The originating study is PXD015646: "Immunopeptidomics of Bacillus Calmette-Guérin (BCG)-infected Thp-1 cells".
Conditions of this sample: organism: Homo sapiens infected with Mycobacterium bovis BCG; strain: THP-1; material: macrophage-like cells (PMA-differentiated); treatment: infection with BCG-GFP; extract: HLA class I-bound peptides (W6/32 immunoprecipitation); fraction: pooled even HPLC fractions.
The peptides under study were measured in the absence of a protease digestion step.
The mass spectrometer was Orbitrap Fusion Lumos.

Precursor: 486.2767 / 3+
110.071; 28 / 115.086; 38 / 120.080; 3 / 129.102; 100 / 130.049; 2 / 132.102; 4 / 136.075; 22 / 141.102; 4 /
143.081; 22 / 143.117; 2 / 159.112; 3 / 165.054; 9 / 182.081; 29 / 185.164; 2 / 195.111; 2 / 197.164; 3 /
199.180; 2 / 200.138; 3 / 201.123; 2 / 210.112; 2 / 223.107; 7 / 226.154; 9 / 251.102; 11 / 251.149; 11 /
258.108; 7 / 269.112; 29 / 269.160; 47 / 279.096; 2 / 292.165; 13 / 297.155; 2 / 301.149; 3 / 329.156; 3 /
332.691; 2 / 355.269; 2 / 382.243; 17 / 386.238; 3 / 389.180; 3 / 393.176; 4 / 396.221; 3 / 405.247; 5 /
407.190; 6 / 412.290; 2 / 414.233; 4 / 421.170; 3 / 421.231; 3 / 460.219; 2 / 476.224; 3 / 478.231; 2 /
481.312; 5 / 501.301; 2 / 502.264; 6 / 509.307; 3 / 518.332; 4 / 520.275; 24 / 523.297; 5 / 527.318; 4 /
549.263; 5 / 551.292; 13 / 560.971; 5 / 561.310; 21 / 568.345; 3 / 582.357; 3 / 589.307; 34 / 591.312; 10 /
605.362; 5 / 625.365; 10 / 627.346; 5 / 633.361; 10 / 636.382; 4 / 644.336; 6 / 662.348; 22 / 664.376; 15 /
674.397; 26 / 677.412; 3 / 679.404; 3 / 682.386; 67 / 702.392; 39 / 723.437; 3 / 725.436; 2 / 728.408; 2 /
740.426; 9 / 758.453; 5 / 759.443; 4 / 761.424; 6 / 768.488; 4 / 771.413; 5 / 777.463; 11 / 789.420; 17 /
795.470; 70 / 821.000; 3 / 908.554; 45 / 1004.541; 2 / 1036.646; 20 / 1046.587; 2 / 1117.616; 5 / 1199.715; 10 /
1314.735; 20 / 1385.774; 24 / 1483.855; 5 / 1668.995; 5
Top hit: AADYKILGGSVLHL, probability 0.99
Theoretical neutral mass: 1455.8086 Da
Mass error: -0.2 ppm
Matched intensity: 54%
Source protein: Ubiquitin-like protein NEDD8 (NEDD8, Q15843)
Neutral mass: 1455.808 Da
Annotated peaks: 132.102 -> y1, 269.160 -> y2, 382.243 -> y3, 481.312 -> y4, 568.345 -> y5, 625.365 -> y6, 682.386 -> y7, 795.470 -> y8, 908.554 -> y9, 1036.646 -> y10, 1199.715 -> y11, 1314.735 -> y12, 1385.774 -> y13, 143.081 -> b2, 258.108 -> b3, 421.170 -> b4, 549.263 -> b5, 662.348 -> b6, 251.149 -> y2-H2O, 664.376 -> y7-H2O, 332.691 -> y7-H2O++, 777.463 -> y8-H2O, 644.336 -> b6-H2O, 115.086 -> a2, 393.176 -> a4, 251.102 -> int(DY-CO), 279.096 -> int(DY), 292.165 -> int(YK), 301.149 -> int(GGSV), 355.269 -> int(KIL), 405.247 -> int(YKI), 407.190 -> int(DYK), 412.290 -> int(KILG), 478.231 -> int(ADYK), 518.332 -> int(YKIL), 520.275 -> int(DYKI), 110.071 -> imm. H, 136.075 -> imm. Y